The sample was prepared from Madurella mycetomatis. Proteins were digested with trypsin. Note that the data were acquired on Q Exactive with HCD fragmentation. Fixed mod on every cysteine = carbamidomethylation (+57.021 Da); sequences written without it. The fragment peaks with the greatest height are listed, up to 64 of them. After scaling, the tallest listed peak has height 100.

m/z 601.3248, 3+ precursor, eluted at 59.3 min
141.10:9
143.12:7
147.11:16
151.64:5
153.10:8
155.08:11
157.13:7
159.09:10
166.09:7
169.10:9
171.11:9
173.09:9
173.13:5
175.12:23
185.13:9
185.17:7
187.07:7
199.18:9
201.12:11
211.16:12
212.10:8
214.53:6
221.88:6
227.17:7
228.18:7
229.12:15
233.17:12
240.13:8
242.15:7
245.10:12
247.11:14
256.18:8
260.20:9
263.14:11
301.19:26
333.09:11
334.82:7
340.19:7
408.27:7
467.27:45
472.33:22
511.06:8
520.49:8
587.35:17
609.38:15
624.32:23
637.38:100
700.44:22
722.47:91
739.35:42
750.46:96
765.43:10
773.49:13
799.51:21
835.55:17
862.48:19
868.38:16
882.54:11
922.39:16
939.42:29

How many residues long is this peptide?
16 amino acid residues.

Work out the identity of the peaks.
ion	m/z
y1	147.11
y2	260.20
y5	624.32
y6	739.35
y7	868.38
y8	939.42
b2	256.18
b4	467.27
b6	637.38
b7	750.46
y8-NH3	922.39
a2	228.18
a6	609.38
a7	722.47
int. N[Deamidated]GC	333.09

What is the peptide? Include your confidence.
  RVPNLGLIAEN[Deamidated]GCFLK - firm, 99%